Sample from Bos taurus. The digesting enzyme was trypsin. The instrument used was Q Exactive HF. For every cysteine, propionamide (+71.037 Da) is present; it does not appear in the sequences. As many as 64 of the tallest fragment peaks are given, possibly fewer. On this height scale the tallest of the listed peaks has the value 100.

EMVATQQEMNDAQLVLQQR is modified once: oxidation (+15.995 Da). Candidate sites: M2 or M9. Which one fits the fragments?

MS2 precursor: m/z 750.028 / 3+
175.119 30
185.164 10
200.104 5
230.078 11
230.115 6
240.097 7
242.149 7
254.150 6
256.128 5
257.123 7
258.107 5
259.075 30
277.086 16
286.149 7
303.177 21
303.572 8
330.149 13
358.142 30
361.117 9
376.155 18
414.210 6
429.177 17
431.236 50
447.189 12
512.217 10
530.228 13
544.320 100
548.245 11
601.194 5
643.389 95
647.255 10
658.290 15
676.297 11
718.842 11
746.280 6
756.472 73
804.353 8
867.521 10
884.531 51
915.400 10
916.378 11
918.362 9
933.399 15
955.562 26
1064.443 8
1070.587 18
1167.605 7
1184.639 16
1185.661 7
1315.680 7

When tested against b2 at 277.086, b3 at 376.155 and b8 at 933.399, the placement at M2 holds and the placement at M9 does not. Localized to M2: EM[+15.9949]VATQQEMNDAQLVLQQR.

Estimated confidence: 99%
Annotation: 175.12 y1, 200.10 internal AQ, 230.08 internal ND, 230.12 internal TQ, 240.10 internal QE-H2O, 242.15 internal QL, 257.12 internal QQ, 258.11 internal QE, 259.08 b2-H2O, 277.09 b2, 286.15 y2-NH3, 303.18 y2, 358.14 b3-H2O, 361.12 internal MND, 376.16 b3, 414.21 y3-NH3, 429.18 b4-H2O, 431.24 y3, 447.19 b4, 530.23 b5-H2O, 544.32 y4, 643.39 y5, 658.29 b6-H2O, 676.30 b6, 756.47 y6, 804.35 b7, 884.53 y7, 916.38 b8-NH3, 933.40 b8, 955.56 y8, 1064.44 b9, 1070.59 y9, 1167.61 y10-NH3, 1184.64 y10, 1315.68 y11